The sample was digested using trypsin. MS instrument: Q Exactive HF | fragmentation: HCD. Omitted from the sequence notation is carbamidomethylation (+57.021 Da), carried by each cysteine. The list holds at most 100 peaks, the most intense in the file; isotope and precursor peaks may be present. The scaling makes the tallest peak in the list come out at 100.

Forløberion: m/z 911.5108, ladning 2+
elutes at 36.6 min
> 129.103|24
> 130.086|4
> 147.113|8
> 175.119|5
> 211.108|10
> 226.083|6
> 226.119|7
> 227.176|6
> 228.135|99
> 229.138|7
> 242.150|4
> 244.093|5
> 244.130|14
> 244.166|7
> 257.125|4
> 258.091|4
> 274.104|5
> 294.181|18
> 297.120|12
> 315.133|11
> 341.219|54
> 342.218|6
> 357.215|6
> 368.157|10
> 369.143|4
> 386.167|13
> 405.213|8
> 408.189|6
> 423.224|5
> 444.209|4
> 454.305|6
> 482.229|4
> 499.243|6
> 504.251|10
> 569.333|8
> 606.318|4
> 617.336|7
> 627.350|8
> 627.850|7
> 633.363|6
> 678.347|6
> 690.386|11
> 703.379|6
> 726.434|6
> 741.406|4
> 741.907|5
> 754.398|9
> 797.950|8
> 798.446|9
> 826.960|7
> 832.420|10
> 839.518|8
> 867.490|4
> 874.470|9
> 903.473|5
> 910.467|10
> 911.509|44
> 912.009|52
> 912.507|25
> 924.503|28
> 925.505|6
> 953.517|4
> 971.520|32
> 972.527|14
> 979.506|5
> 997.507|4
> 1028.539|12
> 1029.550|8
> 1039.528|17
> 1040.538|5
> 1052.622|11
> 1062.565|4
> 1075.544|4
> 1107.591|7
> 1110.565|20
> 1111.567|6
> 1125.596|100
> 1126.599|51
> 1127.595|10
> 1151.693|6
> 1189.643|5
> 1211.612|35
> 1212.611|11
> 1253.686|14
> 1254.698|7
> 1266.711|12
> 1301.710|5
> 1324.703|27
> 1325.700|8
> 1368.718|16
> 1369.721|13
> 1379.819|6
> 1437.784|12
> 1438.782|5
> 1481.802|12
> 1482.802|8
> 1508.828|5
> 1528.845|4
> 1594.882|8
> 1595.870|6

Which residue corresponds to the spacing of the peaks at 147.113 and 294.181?
They sit 147.068 apart, and that matches phenylalanine (F) (residue mass 147.068).

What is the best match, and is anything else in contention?
VQILDKPGPPSGPIEFK
Estimated confidence: 99%
Could also be: none

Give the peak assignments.
y1-H2O at 129.103, y1-NH3 at 130.086, y1 at 147.113, b2-NH3 at 211.108, int(IL) at 227.176, b2 at 228.135, b2 isotope at 229.138, int(QI) at 242.150, int(DK) at 244.130, y2 at 294.181, b3 at 341.219, int(LDK) at 357.215, y3-H2O at 405.213, y3 at 423.224, b4 at 454.305, b5 at 569.333, y12(2+) at 627.350, y12(2+) isotope at 627.850, y5 at 633.363, y6 at 690.386, y14(2+) at 741.406, y14(2+) isotope at 741.907, y15(2+) at 797.950, y15(2+) isotope at 798.446, y8 at 874.470, p(2+) at 911.509, p(2+) isotope at 912.009, p(2+) 2nd isotope at 912.507, y9-H2O at 953.517, y9 at 971.520, y9 isotope at 972.527, y10 at 1028.539, y10 isotope at 1029.550, y11-H2O at 1107.591, y11 at 1125.596, y11 isotope at 1126.599, y11 2nd isotope at 1127.595, y12 at 1253.686, y12 isotope at 1254.698, y13 at 1368.718, y13 isotope at 1369.721, y14 at 1481.802, y14 isotope at 1482.802, b15 at 1528.845, y15 at 1594.882

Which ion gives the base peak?
m/z 1125.596, ion y11, the last 11 residues (PGPPSGPIEFK), charge 1+.

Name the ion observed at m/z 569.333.
m/z 569.333 corresponds to b5, i.e. the first 5 residues (VQILD), charge 1+.